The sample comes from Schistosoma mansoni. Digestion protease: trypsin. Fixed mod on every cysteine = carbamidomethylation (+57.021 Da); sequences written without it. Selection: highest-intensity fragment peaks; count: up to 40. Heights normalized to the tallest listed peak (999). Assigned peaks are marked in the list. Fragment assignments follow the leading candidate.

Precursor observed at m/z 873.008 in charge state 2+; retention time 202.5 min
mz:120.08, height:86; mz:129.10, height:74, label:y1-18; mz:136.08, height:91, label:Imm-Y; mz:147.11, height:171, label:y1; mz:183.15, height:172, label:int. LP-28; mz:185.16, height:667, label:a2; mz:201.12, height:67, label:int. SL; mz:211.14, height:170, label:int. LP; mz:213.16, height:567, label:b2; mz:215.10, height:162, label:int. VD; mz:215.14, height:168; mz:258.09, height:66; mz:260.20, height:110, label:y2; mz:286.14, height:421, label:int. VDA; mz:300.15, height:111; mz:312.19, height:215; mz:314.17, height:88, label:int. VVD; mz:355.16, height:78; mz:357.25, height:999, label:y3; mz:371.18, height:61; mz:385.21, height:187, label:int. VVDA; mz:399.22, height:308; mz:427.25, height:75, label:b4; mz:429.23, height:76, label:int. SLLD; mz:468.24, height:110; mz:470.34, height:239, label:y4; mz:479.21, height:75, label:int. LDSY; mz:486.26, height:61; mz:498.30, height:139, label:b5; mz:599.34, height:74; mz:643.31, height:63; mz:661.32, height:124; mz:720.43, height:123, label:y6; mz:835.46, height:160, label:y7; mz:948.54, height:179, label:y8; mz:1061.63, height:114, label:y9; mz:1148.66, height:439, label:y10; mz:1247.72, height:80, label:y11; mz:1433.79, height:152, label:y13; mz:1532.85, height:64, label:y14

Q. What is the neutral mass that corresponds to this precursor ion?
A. 1744.001 Da, the result of (m/z minus 1.00728) times 2.

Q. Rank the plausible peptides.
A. LVVDAVSLLDSYLPLK
P(correct): 0.99
Other contenders: none

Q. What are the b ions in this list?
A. b2, b4 and b5.

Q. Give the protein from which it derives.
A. T-complex protein 1 subunit eta (A0A3Q0KPW4), residues 179 to 194.

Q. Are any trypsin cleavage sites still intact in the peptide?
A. None.